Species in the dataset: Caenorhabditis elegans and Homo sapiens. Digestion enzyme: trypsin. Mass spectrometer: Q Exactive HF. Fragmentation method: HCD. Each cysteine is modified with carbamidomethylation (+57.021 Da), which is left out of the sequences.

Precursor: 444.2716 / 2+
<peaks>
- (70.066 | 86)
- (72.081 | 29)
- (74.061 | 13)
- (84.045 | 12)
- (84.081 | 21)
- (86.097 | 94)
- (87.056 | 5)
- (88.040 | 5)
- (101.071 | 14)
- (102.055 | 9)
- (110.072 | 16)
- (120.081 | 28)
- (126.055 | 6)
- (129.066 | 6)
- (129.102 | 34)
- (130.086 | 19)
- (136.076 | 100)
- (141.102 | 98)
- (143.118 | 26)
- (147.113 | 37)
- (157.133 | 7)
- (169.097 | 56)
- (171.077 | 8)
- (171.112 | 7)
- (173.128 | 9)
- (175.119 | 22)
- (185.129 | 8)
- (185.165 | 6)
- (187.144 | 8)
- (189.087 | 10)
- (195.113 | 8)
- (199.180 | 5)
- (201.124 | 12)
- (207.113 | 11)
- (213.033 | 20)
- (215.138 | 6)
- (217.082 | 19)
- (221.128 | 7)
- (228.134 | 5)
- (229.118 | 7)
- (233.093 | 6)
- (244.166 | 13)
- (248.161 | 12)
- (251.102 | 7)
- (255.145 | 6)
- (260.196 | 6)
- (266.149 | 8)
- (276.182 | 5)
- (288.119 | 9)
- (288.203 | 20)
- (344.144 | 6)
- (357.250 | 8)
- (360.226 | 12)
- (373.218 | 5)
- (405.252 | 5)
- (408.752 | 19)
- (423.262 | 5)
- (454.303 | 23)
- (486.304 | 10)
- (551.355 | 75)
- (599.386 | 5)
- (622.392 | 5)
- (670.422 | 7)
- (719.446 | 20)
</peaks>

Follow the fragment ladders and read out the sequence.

Precursor m/z 444.2716, charge 2+, neutral mass 886.529 Da.

y series, C-terminal end first, starting from the mass of water plus a proton (19.018):
y1 147.113: +128.095 = K
y2 260.196: +113.083 = L/I
y3 357.250: +97.054 = P
y4 454.303: +97.053 = P
y5 551.355: +97.052 = P
y6 622.392: +71.037 = A
y7 719.446: +97.054 = P
Going from the last y ion to the whole peptide (MH+): 168.09 = a gap consistent with A + P

From the N-terminus, the b series, with one proton (1.007) as its origin:
b2 169.097: +168.090 = a gap consistent with A + P
b3 266.149: +97.052 = P

So far the sequence reads [gap 168.090]PAPPPLK, with masses in place of the unread parts. L stands for leucine or isoleucine, which have the same mass.

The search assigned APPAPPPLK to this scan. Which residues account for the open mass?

AP weighs 168.090, for the gap of 168.090.
Its calculated mass is 886.528 Da, and the precursor gives 886.529.

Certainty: 99%
Fragment annotation: 147.113: y1; 260.196: y2; 357.250: y3; 454.303: y4; 551.355: y5; 276.182: y5²⁺; 622.392: y6; 719.446: y7; 360.226: y7²⁺; 408.752: y8²⁺; 169.097: b2; 266.149: b3; 129.102: y1-H2O; 130.086: y1-NH3; 141.102: a2; 195.113: int(PP); 405.252: int(PPPL); 70.066: immonium P; 84.081: immonium K-NH3; 86.097: immonium L/I